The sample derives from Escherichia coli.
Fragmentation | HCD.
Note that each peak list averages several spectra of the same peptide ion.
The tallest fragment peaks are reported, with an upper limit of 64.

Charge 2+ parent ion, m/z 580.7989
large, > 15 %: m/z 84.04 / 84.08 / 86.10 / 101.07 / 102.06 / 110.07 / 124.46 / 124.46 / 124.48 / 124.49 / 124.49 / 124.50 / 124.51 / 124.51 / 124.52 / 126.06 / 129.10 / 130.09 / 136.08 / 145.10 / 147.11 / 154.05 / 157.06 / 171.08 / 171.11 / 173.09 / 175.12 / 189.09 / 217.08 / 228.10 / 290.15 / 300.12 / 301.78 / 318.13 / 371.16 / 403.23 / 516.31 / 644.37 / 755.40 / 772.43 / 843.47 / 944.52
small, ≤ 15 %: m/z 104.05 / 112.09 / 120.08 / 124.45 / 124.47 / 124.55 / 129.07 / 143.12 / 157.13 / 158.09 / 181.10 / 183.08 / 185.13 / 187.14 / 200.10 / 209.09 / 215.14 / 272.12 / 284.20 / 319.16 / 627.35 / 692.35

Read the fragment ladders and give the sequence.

The precursor at m/z 580.7989, charge 2+, has a neutral mass of 1159.583 Da.

y ladder, starting at 19.018 for water plus a proton, read from the C-terminus:
y1 175.12: +156.10 = R
y2 290.15: +115.03 = D
y3 403.23: +113.08 = L/I
y4 516.31: +113.08 = L/I
y5 644.37: +128.06 = Q
y6 772.43: +128.06 = Q
y7 843.47: +71.04 = A
y8 944.52: +101.05 = T
Taking the last y ion from MH+ leaves 216.07 = a gap that may be D + T, or E + S (this step gives no order)

b ions in order from the N-terminus, measured from a proton (1.007):
b2 217.08: +216.07 = a gap that may be D + T, or E + S (this step gives no order)
b3 318.13: +101.05 = T

These singly charged ions give only part of the sequence: <216.07>TAQQLLDR. Leu and Ile weigh the same, so both are written L.

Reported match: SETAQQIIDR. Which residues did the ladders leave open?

216.07: SE, 216.075 by calculation
The peptide's calculated mass is 1159.583 Da.

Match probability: 99%
Marked peaks: y1 = 175.12, y2 = 290.15, y3 = 403.23, y4 = 516.31, y5 = 644.37, y6 = 772.43, y7 = 843.47, y8 = 944.52, b2 = 217.08, b3 = 318.13, y1-NH3 = 158.09, y5-NH3 = 627.35, y6-NH3 = 755.40, b3-H2O = 300.12, b4-H2O = 371.16, a2 = 189.09, internal TA-CO = 145.10, internal TA = 173.09, internal AQ = 200.10, E-H2O immonium = 84.04, L/I immonium = 86.10, Q immonium = 101.07, E immonium = 102.06, R-NH3 immonium = 112.09